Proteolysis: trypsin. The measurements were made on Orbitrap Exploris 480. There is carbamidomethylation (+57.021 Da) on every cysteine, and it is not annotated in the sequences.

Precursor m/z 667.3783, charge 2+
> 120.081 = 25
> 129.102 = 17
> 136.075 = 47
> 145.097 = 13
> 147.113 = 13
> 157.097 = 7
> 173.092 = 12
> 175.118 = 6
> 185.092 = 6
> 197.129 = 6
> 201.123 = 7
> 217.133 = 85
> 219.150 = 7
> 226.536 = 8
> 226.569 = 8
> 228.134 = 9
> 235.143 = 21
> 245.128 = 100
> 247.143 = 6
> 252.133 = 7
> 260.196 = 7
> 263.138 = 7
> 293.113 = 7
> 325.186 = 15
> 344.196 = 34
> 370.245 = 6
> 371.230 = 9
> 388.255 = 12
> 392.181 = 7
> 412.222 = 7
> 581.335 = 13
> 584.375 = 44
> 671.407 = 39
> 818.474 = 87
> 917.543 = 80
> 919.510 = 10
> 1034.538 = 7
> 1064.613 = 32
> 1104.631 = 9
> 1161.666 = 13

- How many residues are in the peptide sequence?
  12 residues long.

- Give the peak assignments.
  147.113: y1, 260.196: y2, 388.255: y3, 584.375: y5, 671.407: y6, 818.474: y7, 917.543: y8, 1064.613: y9, 1161.666: y10, 581.335: y10++, 173.092: b2, 129.102: y1-H2O, 370.245: y3-H2O, 371.230: y3-NH3, 252.133: b3-H2O, 145.097: a2, 157.097: internal SP-CO, 185.092: internal SP, 197.129: internal PV, 217.133: internal PF-CO, 219.150: internal FV-CO, 228.134: internal VQ, 245.128: internal PF, 247.143: internal FV, 325.186: internal PVQ, 344.196: internal PFV, 412.222: internal SPVQ, 120.081: immonium F

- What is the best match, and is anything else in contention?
  ATPFVFSPVQLK
Posterior probability: 99%
Other contenders: none

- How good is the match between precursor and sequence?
  The mass error is -1.6 ppm, as the calculated m/z is 667.3794.